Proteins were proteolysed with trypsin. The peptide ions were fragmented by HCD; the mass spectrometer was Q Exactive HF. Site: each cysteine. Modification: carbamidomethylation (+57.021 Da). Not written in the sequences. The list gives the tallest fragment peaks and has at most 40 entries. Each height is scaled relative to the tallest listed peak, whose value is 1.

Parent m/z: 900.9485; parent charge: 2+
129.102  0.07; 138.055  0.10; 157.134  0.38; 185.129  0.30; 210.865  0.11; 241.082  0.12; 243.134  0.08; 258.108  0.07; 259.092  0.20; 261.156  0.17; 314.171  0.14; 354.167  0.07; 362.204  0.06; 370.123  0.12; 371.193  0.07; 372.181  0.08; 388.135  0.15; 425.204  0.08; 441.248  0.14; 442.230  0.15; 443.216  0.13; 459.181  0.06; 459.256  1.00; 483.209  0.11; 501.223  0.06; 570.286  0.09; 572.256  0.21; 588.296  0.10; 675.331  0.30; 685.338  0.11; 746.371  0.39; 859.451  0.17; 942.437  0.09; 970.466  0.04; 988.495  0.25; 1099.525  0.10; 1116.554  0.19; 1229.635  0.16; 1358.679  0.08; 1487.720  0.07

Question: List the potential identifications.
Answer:
- AIEEELQEIASEPTNK [almost certain]

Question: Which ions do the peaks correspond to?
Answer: 459.256 = y4; 746.371 = y7; 157.134 = a2; 185.129 = b2; 675.331 = y6; 988.495 = y9; 572.256 = b5; 259.092 = int. EE; 1116.554 = y10; 859.451 = y8; 261.156 = y2; 1229.635 = y11; 388.135 = int. EEE; 442.230 = y4-NH3; 441.248 = y4-H2O; 314.171 = b3; 443.216 = b4; 370.123 = int. EEE-H2O; 241.082 = int. EE-H2O; 685.338 = b6; 1099.525 = y10-NH3; 588.296 = y5; 942.437 = b8; 570.286 = y5-H2O; 425.204 = b4-H2O; 243.134 = int. IE; 1358.679 = y12; 1487.720 = y13; 371.193 = int. ELQ; 129.102 = y1-H2O; 258.108 = int. QE; 362.204 = y3